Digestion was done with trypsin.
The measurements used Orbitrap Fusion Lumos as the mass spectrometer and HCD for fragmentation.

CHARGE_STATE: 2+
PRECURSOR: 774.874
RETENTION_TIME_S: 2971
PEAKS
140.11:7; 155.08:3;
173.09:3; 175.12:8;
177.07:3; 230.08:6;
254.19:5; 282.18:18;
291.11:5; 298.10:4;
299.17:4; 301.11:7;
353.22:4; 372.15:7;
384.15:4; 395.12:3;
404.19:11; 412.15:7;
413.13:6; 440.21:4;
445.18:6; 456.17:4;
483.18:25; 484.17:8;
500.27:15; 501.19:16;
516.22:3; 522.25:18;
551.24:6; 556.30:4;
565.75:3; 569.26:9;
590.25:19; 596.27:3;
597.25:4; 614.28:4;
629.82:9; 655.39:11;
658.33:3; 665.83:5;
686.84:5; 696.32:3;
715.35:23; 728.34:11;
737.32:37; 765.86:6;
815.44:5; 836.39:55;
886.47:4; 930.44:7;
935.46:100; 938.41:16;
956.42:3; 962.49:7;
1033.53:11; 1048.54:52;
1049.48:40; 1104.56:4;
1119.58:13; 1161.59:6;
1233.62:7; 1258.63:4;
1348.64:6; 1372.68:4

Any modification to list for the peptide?
No.

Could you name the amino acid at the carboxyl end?
R (arginine).

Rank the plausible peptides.
- EADNAIVVFGEGGDR - 0.90

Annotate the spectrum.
{"175.12": "y1", "404.19": "y4", "590.25": "y6", "737.32": "y7", "836.39": "y8", "935.46": "y9", "1048.54": "y10", "1119.58": "y11", "1233.62": "y12", "1348.64": "y13", "501.19": "b5", "614.28": "b6", "665.83": "y13-H2O++", "298.10": "b3-H2O", "412.15": "b4-H2O", "413.13": "b4-NH3", "483.18": "b5-H2O", "484.17": "b5-NH3", "596.27": "b6-H2O", "597.25": "b6-NH3", "696.32": "b7-NH3", "173.09": "a2", "765.86": "p-H2O++", "230.08": "internal DN", "299.17": "internal NAI", "301.11": "internal ADN", "372.15": "internal ADNA"}

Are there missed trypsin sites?
No missed cleavages.